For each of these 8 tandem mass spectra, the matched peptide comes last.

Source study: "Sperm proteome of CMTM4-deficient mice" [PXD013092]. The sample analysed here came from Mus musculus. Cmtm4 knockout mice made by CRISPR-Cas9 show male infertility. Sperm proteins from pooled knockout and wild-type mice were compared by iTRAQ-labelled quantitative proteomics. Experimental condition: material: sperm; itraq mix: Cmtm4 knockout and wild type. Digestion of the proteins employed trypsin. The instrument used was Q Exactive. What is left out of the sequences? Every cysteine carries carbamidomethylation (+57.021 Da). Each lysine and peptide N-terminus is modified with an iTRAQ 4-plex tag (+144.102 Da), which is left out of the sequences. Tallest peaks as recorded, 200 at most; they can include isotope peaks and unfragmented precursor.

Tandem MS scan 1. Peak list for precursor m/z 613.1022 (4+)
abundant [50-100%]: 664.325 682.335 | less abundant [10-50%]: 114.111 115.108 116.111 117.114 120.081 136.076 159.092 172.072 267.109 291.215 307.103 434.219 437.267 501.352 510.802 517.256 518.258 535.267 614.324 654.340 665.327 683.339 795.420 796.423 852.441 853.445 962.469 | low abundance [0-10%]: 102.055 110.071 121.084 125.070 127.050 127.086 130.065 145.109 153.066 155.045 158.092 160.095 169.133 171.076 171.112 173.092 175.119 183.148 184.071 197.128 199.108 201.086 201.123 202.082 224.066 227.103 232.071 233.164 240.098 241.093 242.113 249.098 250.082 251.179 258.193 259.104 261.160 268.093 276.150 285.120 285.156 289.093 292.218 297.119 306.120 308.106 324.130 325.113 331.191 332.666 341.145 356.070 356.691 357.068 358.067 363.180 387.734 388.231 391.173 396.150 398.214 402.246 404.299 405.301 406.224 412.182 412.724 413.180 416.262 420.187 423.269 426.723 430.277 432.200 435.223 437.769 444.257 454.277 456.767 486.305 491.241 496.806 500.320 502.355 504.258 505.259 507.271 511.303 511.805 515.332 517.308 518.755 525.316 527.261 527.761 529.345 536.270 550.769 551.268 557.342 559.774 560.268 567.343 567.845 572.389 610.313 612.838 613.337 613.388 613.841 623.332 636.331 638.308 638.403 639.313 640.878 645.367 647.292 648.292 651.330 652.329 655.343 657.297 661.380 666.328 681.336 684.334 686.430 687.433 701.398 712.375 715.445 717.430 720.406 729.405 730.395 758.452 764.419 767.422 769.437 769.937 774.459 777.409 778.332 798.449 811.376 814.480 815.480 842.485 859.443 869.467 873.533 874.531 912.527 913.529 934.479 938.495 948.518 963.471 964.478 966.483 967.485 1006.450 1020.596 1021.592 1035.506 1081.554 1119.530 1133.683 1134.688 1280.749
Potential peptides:
1. KEDLVFIFWAPENAPLK [0.99]
Backbone bonds with an ion: 12 of 16; Protein's organism: Mus musculus
Fragment assignments: 120.081 immonium F; 510.802 b6++; 501.352 y3; 291.215 y1; 159.092 immonium W; 117.114 tag reporter; 116.111 tag reporter; 114.111 tag reporter; 115.108 tag reporter; 437.267 b5++; 567.343 b7++; 404.299 y2; 1020.596 b6; 145.109 intact tag; 873.533 b5; 511.303 b6++ isotope; 502.355 y3 isotope; 331.191 b3++; 567.845 b7++ isotope; 1021.592 b6 isotope; 251.179 y3++; 437.769 b5++ isotope; 912.527 y7; 1133.683 b7; 661.380 b3; 686.430 y5; 774.459 b4; 1280.749 b8; 913.529 y7 isotope; 572.389 y4; 387.734 b4++; 511.805 b6++ 2nd isotope; 102.055 immonium E; 121.084 immonium F isotope; 1134.688 b7 isotope; 160.095 immonium W isotope; 874.531 b5 isotope; 456.767 y7++; 292.218 y1 isotope; 640.878 b8++; 769.937 b10++ isotope; 769.437 b10++; 687.433 y5 isotope; 798.449 y6-NH3; 405.301 y2 isotope

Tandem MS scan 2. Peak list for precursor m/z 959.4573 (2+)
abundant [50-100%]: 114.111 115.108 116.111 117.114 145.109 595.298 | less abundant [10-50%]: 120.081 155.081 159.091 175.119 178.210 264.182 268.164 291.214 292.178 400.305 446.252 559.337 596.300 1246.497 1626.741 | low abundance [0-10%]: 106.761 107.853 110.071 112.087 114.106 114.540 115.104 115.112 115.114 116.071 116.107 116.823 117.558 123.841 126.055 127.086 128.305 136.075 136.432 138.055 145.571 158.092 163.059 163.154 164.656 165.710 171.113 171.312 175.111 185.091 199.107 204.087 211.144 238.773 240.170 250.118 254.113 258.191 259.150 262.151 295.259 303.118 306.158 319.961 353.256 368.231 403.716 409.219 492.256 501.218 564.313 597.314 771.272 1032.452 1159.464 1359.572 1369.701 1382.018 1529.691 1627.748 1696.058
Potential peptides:
1. FPGLISGCTMDWFSR [0.99]
Backbone bonds with an ion: 10 of 14; Protein's organism: Mus musculus
Fragment assignments: 117.114 tag reporter; 116.111 tag reporter; 114.111 tag reporter; 115.108 tag reporter; 595.298 y4; 145.109 intact tag; 175.119 y1; 268.164 int. PGL; 155.081 int. PG; 292.178 b1; 1246.497 y10; 596.300 y4 isotope; 446.252 b3; 1626.741 y14; 159.091 immonium W; 264.182 a1; 120.081 immonium F; 559.337 b4; 1627.748 y14 isotope; 1159.464 y9; 262.151 y2; 171.113 int. GL; 1529.691 y13; 409.219 y3; 1359.572 y11; 116.107 tag reporter; 127.086 int. PG-CO; 115.114 tag reporter; 115.104 tag reporter; 158.092 y1-NH3; 114.106 tag reporter; 115.112 tag reporter; 112.087 immonium R-NH3

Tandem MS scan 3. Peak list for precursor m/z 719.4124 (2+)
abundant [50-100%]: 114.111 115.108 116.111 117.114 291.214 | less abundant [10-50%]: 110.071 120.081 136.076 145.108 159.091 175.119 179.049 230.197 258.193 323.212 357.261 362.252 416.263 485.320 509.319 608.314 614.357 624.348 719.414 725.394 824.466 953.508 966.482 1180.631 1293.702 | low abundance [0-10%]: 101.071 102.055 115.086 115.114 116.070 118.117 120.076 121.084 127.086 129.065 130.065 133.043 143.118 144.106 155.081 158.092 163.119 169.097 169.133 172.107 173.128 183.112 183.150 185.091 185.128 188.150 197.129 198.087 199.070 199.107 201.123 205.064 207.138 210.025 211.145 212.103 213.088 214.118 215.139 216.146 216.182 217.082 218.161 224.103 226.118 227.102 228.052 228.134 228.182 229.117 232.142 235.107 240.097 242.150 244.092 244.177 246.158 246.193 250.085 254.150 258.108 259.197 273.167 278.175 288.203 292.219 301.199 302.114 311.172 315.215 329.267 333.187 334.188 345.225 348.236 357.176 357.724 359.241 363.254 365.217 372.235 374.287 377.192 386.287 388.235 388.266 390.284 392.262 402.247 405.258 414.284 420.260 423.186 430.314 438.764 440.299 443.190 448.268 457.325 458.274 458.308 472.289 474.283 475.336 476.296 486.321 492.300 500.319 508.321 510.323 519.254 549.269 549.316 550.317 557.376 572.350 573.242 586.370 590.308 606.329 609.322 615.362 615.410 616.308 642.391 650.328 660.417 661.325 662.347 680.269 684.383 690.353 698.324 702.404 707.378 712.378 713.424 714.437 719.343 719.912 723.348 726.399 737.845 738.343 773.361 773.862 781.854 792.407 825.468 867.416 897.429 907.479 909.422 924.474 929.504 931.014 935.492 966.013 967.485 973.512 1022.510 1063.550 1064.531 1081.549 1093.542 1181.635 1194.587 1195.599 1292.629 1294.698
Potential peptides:
1. LVQEVTDFAK [0.99]
Backbone bonds with an ion: 9 of 9; Protein's organism: Mus musculus
Fragment assignments: 117.114 tag reporter; 115.108 tag reporter; 114.111 tag reporter; 116.111 tag reporter; 291.214 y1; 145.108 intact tag; 509.319 y3; 258.193 b1; 120.081 immonium F; 362.252 y2; 719.414 precursor++; 614.357 b4; 725.394 y5; 357.261 b2; 485.320 b3; 824.466 y6; 953.508 y7; 624.348 y4; 230.197 a1; 1180.631 y9; 357.176 int. VQE; 719.912 precursor++ isotope; 345.225 y2-NH3; 1064.531 y8-NH3; 101.071 immonium Q; 510.323 y3 isotope; 258.108 int. QE; 929.504 b7; 115.114 tag reporter; 457.325 a3; 229.117 int. EV; 228.134 int. VQ; 201.123 int. VT; 102.055 immonium E; 726.399 y5 isotope; 1063.550 y8-H2O; 292.219 y1 isotope; 586.370 a4; 217.082 int. TD; 935.492 y7-H2O; 825.468 y6 isotope; 713.424 b5; 1181.635 y9 isotope; 329.267 a2; 363.254 y2 isotope; 707.378 y5-H2O; 118.117 tag reporter isotope; 183.112 int. VT-H2O; 615.362 b4 isotope; 173.128 int. VT-CO; 259.197 b1 isotope; 121.084 immonium F isotope; 199.070 int. TD-H2O; 486.321 b3 isotope; 240.097 int. QE-H2O

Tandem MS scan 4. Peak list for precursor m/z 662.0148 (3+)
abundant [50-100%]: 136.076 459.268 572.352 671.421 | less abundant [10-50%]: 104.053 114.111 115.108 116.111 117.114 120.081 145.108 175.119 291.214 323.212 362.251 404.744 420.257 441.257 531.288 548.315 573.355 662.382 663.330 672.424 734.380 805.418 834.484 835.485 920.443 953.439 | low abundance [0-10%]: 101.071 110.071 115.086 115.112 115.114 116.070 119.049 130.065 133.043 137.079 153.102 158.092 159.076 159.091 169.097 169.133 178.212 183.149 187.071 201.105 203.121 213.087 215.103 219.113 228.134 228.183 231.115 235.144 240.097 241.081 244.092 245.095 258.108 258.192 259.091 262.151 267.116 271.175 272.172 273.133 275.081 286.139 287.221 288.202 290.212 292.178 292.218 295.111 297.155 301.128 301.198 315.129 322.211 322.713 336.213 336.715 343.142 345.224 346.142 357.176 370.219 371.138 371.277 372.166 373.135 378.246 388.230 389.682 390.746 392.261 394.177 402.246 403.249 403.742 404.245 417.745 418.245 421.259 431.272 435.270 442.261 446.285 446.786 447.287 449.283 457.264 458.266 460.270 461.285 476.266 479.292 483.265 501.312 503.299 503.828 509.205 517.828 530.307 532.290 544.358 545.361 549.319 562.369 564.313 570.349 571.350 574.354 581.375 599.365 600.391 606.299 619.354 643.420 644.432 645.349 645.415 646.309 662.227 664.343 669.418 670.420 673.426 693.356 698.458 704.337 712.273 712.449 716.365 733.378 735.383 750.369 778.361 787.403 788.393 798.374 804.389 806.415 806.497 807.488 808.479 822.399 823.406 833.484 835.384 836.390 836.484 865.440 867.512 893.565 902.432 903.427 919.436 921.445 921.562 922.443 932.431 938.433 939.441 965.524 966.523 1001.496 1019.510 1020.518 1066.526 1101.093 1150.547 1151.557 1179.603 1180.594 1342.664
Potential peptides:
1. GVSAIVYMVDAADQEK [0.99]
Backbone bonds with an ion: 13 of 15; Protein's organism: Mus musculus
Fragment assignments: 671.421 b6; 572.352 b5; 136.076 immonium Y; 459.268 b4; 291.214 y1; 834.484 b7; 672.424 b6 isotope; 920.443 y7; 531.288 y3-NH3; 734.380 y5; 117.114 tag reporter; 573.355 b5 isotope; 116.111 tag reporter; 114.111 tag reporter; 548.315 y3; 115.108 tag reporter; 420.257 y2; 805.418 y6; 441.257 b4-H2O; 835.485 b7 isotope; 104.053 immonium M; 145.108 intact tag; 1019.510 y8; 921.445 y7 isotope; 267.116 int. YM-CO; 460.270 b4 isotope; 544.358 a5; 402.246 y2-H2O; 346.142 int. MVD; 530.307 y3-H2O; 735.383 y5 isotope; 203.121 int. MV-CO; 806.415 y6 isotope; 388.230 b3; 965.524 b8; 532.290 y3-NH3 isotope; 295.111 int. YM; 292.218 y1 isotope; 215.103 int. VD; 137.079 immonium Y isotope; 187.071 int. DA; 370.219 b3-H2O; 301.198 b2; 431.272 a4; 1020.518 y8 isotope; 549.319 y3 isotope; 286.139 int. VDA; 159.076 int. SA; 1150.547 y9; 258.108 int. QE; 902.432 y7-H2O; 244.092 int. DQ; 421.259 y2 isotope; 509.205 int. YMVD; 673.426 b6 2nd isotope; 922.443 y7 2nd isotope; 231.115 int. MV; 373.135 int. DQE; 966.523 b8 isotope; 1001.496 y8-H2O; 442.261 b4-H2O isotope; 101.071 immonium Q; 1151.557 y9 isotope; 646.309 y4-NH3; 115.112 tag reporter; 545.361 a5 isotope; 394.177 int. VYM; 716.365 y5-H2O; 788.393 y6-NH3; 787.403 y6-H2O; 240.097 int. QE-H2O; 357.176 int. VDAA; 836.484 b7 2nd isotope; 115.114 tag reporter; 574.354 b5 2nd isotope; 403.249 y2-H2O isotope; 315.129 int. ADQ

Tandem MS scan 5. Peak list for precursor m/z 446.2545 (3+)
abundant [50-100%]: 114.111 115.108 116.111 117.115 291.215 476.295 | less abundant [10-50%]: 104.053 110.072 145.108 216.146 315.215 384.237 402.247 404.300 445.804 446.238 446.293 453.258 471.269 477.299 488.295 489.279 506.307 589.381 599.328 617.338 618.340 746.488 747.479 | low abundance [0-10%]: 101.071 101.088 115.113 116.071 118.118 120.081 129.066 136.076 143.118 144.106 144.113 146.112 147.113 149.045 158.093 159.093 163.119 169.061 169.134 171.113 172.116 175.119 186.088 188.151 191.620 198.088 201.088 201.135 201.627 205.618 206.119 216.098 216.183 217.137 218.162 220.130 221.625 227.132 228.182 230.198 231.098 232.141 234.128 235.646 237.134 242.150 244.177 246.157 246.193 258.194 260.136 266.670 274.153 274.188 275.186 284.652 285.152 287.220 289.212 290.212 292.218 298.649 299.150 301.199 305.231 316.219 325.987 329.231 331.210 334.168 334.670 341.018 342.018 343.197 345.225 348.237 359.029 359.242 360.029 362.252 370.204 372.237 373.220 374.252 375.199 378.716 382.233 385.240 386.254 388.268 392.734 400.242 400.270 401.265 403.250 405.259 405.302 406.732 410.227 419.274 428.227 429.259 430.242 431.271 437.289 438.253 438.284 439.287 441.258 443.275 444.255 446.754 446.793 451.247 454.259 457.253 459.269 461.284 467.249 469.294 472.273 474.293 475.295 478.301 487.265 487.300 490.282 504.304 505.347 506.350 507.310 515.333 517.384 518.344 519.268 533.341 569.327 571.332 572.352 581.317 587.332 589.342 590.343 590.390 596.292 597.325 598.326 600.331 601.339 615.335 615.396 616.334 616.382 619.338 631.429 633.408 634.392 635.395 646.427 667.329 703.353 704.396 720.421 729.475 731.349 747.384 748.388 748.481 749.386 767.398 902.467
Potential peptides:
1. AVSSQMIGQK [0.99]
Backbone bonds with an ion: 9 of 9; Protein's organism: Mus musculus
Fragment assignments: 291.215 y1; 116.111 tag reporter; 476.295 y3; 117.115 tag reporter; 115.108 tag reporter; 114.111 tag reporter; 617.338 b5; 402.247 b3; 145.108 intact tag; 599.328 b5-H2O; 471.269 b4-H2O; 315.215 b2; 216.146 b1; 104.053 immonium M; 384.237 b3-H2O; 618.340 b5 isotope; 477.299 y3 isotope; 589.381 y4; 489.279 b4; 292.218 y1 isotope; 459.269 y3-NH3; 419.274 y2; 600.331 b5-H2O isotope; 188.151 a1; 401.265 y2-H2O; 589.342 a5; 287.220 a2; 403.250 b3 isotope; 101.071 immonium Q; 472.273 b4-H2O isotope; 374.252 a3; 115.113 tag reporter; 590.390 y4 isotope; 158.093 int. GQ-CO; 601.339 b5-H2O 2nd isotope; 316.219 b2 isotope; 490.282 b4 isotope; 461.284 a4; 720.421 y5; 201.627 y2-NH3++; 385.240 b3-H2O isotope; 118.118 tag reporter isotope; 619.338 b5 2nd isotope; 186.088 int. GQ; 198.088 int. SQ-H2O; 572.352 y4-NH3; 143.118 int. IG-CO; 274.188 y1-NH3; 731.349 b6-NH3; 216.098 int. SQ; 171.113 int. IG; 478.301 y3 2nd isotope; 590.343 a5 isotope; 146.112 intact tag isotope

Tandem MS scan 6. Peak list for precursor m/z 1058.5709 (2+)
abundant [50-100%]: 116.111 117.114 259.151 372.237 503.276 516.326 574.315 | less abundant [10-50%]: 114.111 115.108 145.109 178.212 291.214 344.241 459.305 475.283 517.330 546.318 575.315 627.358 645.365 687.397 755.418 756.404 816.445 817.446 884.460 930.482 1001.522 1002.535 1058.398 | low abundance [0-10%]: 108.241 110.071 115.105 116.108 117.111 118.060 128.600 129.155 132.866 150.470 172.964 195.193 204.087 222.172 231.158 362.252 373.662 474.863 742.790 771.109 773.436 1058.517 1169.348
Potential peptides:
1. NIMALENAITQQEGPAK [0.99]
Backbone bonds with an ion: 15 of 16; Protein's organism: Mus musculus
Fragment assignments: 574.315 b4; 516.326 y4; 259.151 b1; 372.237 b2; 503.276 b3; 116.111 tag reporter; 117.114 tag reporter; 291.214 y1; 115.108 tag reporter; 114.111 tag reporter; 459.305 y3; 1002.535 y8; 1001.522 b8; 756.404 y6-NH3; 145.109 intact tag; 344.241 a2; 475.283 a3; 816.445 b6; 645.365 y5; 627.358 y5-H2O; 687.397 b5; 884.460 y7-NH3; 930.482 b7; 575.315 b4 isotope; 546.318 a4; 517.330 y4 isotope; 755.418 y6-H2O; 817.446 b6 isotope; 231.158 a1; 362.252 y2; 773.436 y6; 116.108 tag reporter; 117.111 tag reporter; 115.105 tag reporter

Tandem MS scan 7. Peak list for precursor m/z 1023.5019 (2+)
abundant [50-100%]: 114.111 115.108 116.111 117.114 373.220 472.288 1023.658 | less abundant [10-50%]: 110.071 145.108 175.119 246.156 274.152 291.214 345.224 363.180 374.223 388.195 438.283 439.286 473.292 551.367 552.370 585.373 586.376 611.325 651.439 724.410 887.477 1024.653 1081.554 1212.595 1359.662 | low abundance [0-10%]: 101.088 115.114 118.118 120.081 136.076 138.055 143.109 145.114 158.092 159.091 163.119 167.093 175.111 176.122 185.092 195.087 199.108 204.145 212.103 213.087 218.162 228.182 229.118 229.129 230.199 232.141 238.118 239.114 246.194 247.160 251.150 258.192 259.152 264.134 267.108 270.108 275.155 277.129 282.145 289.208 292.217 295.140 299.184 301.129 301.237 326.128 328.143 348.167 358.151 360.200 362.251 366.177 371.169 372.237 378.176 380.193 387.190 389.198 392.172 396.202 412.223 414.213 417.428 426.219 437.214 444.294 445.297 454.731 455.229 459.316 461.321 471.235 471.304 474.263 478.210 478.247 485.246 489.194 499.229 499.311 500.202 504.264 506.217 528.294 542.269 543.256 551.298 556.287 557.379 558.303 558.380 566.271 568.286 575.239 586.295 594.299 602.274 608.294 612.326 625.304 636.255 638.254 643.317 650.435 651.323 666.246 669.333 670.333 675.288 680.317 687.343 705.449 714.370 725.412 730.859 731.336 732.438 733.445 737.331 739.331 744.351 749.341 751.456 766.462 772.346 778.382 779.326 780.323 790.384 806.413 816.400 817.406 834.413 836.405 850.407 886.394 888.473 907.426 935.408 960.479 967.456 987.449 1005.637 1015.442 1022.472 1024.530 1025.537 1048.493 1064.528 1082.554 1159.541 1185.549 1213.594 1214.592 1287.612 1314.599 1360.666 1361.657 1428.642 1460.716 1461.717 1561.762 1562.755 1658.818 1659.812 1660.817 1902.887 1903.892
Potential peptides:
1. ENPTTFMGHYLHEVAR [0.99]
Backbone bonds with an ion: 14 of 15; Protein's organism: Mus musculus
Fragment assignments: 116.111 tag reporter; 115.108 tag reporter; 117.114 tag reporter; 114.111 tag reporter; 388.195 b2; 274.152 b1; 246.156 y2; 145.108 intact tag; 175.119 y1; 1081.554 y9; 110.071 immonium H; 887.477 y7; 611.325 y5; 724.410 y6; 1212.595 y10; 1359.662 y11; 345.224 y3; 669.333 b5-H2O; 485.246 b3; 360.200 a2; 1658.818 y14; 1082.554 y9 isotope; 1360.666 y11 isotope; 1213.594 y10 isotope; 568.286 b4-H2O; 474.263 y4; 371.169 b2-NH3; 1460.716 y12; 586.295 b4; 1659.812 y14 isotope; 1461.717 y12 isotope; 888.473 y7 isotope; 366.177 int. HEV; 348.167 int. HEV-H2O; 414.213 int. HYL; 380.193 int. LHE; 594.299 y5-NH3; 136.076 immonium Y; 158.092 y1-NH3; 687.343 b5; 358.151 int. GHY; 816.400 b6-H2O; 115.114 tag reporter; 471.235 int. GHYL; 1561.762 y13; 120.081 immonium F; 1562.755 y13 isotope; 1660.817 y14 2nd isotope; 389.198 b2 isotope; 834.413 b6; 725.412 y6 isotope; 670.333 b5-H2O isotope; 229.129 y2-NH3; 543.256 int. YLHE; 326.128 int. MGH; 612.326 y5 isotope; 817.406 b6-H2O isotope; 489.194 int. MGHY; 558.303 a4; 437.214 int. HEVA; 1159.541 b9; 1214.592 y10 2nd isotope; 275.155 b1 isotope; 118.118 tag reporter isotope; 730.859 y12++; 247.160 y2 isotope; 1064.528 y9-NH3; 176.122 y1 isotope; 806.413 a6

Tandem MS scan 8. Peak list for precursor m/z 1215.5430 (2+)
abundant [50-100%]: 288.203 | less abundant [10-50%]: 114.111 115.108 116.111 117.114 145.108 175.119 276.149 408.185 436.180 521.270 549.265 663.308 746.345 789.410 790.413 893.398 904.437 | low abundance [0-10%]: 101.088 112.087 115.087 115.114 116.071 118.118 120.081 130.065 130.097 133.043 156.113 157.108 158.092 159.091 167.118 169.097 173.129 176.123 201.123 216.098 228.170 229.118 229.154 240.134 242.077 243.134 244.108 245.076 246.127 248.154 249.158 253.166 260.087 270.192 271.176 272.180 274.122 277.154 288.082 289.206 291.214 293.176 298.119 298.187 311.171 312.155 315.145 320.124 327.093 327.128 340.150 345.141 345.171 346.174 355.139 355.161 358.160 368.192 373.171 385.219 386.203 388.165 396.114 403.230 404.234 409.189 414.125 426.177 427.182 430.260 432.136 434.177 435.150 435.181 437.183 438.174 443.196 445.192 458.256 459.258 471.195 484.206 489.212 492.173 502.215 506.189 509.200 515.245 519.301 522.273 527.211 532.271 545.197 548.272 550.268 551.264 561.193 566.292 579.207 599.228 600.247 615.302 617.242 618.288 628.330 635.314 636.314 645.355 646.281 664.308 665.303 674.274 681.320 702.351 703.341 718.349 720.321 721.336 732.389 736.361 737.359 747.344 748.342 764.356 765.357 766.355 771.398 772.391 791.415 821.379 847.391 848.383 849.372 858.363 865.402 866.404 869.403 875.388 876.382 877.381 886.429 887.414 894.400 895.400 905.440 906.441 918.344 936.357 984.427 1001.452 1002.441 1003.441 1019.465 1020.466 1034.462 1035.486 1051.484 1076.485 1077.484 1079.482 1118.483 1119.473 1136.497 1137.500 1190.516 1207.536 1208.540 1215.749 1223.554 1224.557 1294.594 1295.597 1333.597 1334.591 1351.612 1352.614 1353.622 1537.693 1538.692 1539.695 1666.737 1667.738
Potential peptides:
1. MCINTEWGAFGDDGSLEDIR [0.99]
Backbone bonds with an ion: 19 of 19; Protein's organism: Mus musculus
Fragment assignments: 288.203 y2; 436.180 b2; 789.410 y7; 116.111 tag reporter; 663.308 b4; 117.114 tag reporter; 175.119 y1; 115.108 tag reporter; 114.111 tag reporter; 549.265 b3; 276.149 b1; 408.185 a2; 904.437 y8; 145.108 intact tag; 746.345 b5-H2O; 790.413 y7 isotope; 893.398 b6; 521.270 a3; 289.206 y2 isotope; 248.154 a1; 271.176 y2-NH3; 764.356 b5; 1351.612 y13; 403.230 y3; 664.308 b4 isotope; 437.183 b2 isotope; 905.440 y8 isotope; 158.092 y1-NH3; 1076.485 y10; 246.127 int. CI-CO; 875.388 b6-H2O; 894.400 b6 isotope; 1537.693 y14; 550.268 b3 isotope; 1223.554 y11; 1352.614 y13 isotope; 1136.497 b8; 865.402 a6; 201.123 int. SL; 747.344 b5-H2O isotope; 358.160 int. LED; 635.314 a4; 1538.692 y14 isotope; 386.203 y3-NH3; 736.361 a5; 388.165 int. CIN; 645.355 y5; 771.398 y7-H2O; 1294.594 y12; 532.271 y4; 522.273 a3 isotope; 1137.500 b8 isotope; 120.081 immonium F; 765.357 b5 isotope; 159.091 immonium W; 274.122 int. CI; 791.415 y7 2nd isotope; 216.098 int. NT; 1077.484 y10 isotope; 732.389 y6; 887.414 y8-NH3; 409.189 a2 isotope; 1224.557 y11 isotope; 772.391 y7-NH3; 1019.465 y9; 435.150 int. FGDD; 886.429 y8-H2O; 315.145 int. WGA; 260.087 int. DGS; 445.192 int. SLED; 1207.536 b9; 1295.597 y12 isotope; 245.076 int. ED; 270.192 y2-H2O; 320.124 int. FGD; 1079.482 b7; 229.118 int. DI; 176.123 y1 isotope; 1051.484 a7; 157.108 y1-H2O; 112.087 immonium R-NH3; 243.134 int. LE; 515.245 y4-NH3; 244.108 int. WG; 1353.622 y13 2nd isotope; 345.141 int. NTE; 895.400 b6 2nd isotope; 1002.441 y9-NH3; 1001.452 y9-H2O; 327.128 int. NTE-H2O; 277.154 b1 isotope; 404.234 y3 isotope; 115.114 tag reporter; 133.043 immonium C(cam); 288.082 int. GDD; 173.129 int. SL-CO; 1667.738 y15 isotope; 1539.695 y14 2nd isotope; 1666.737 y15; 1119.473 b8-NH3; 385.219 y3-H2O; 489.212 int. CINT; 242.077 int. DGS-H2O; 906.441 y8 2nd isotope; 1020.466 y9 isotope; 737.359 a5 isotope; 1118.483 b8-H2O; 272.180 y2-NH3 isotope; 628.330 y5-NH3; 748.342 b5-H2O 2nd isotope; 866.404 a6 isotope; 373.171 int. DGSL; 118.118 tag reporter isotope; 1334.591 y13-NH3; 340.150 int. LED-H2O; 766.355 b5 2nd isotope; 1003.441 y9-NH3 isotope; 1190.516 b9-NH3; 636.314 a4 isotope; 249.158 a1 isotope; 1333.597 y13-H2O; 1208.540 b9 isotope; 646.281 b4-NH3